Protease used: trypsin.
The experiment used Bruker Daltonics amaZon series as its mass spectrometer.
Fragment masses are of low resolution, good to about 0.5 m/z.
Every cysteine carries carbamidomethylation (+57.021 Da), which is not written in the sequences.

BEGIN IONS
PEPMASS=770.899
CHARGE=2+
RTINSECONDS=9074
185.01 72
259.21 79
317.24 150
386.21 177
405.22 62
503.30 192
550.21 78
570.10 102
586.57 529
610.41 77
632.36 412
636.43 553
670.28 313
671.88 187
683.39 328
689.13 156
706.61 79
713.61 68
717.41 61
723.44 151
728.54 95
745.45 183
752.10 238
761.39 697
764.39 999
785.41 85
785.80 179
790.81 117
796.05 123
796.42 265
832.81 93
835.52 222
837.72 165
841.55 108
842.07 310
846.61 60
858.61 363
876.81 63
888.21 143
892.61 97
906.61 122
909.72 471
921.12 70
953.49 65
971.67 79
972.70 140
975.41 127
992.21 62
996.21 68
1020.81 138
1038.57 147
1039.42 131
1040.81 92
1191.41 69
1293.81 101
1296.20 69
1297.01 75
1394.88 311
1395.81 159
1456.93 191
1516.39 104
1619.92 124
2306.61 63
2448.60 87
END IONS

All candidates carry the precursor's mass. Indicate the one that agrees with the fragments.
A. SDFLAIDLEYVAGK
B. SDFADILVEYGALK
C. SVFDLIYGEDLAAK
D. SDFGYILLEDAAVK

The answer is D, SDFGYILLEDAAVK.

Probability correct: 0.99
Peaks accounted for: 185.01 (b2-H2O), 317.24 (y3), 503.30 (y5), 570.10 (b5), 632.36 (y6), 670.28 (y12++), 683.39 (b6), 745.45 (y7), 796.42 (b7), 841.55 (y8-NH3), 858.61 (y8), 953.49 (y9-H2O), 971.67 (y9), 1038.57 (b9), 1394.88 (b13), 1395.81 (b13 isotope)